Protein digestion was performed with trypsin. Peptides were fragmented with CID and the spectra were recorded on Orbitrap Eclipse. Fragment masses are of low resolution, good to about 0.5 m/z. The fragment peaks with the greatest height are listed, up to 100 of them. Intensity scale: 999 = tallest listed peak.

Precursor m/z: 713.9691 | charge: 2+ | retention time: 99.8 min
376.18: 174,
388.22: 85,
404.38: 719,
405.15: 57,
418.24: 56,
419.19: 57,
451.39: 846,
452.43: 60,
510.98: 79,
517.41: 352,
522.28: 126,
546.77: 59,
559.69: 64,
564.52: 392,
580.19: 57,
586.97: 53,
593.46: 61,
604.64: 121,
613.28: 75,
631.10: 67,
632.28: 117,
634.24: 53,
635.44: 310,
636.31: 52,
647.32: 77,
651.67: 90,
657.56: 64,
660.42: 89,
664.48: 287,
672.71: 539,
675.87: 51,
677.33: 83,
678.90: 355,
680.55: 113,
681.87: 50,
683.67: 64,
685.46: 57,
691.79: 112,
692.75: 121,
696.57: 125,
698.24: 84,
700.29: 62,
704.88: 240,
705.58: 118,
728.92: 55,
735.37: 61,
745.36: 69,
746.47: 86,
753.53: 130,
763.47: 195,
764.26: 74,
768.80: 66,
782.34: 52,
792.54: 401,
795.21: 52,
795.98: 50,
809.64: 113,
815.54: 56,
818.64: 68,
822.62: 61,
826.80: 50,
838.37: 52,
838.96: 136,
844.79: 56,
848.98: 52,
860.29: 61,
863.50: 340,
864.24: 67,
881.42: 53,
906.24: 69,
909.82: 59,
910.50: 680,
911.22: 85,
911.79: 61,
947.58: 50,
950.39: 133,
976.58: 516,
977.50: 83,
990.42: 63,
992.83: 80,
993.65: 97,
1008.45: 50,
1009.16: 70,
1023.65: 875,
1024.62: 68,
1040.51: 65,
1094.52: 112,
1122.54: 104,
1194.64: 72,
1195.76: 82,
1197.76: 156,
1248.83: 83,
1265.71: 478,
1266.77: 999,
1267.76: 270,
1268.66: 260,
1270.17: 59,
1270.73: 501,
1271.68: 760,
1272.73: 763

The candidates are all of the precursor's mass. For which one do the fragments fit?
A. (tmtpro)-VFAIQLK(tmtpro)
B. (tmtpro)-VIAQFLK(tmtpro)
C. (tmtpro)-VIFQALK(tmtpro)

C ((tmtpro)-VIFQALK(tmtpro)).

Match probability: 99%
Assignments:
376.18  a1
404.38  b1
451.39  y1
452.43  y1 13C
517.41  b2
564.52  y2
635.44  y3
636.31  y3 13C
664.48  b3
704.88  precursor-H2O 2+
746.47  y4-NH3
763.47  y4
792.54  b4
863.50  b5
910.50  y5
976.58  b6
977.50  b6 13C
1023.65  y6
1024.62  y6 13C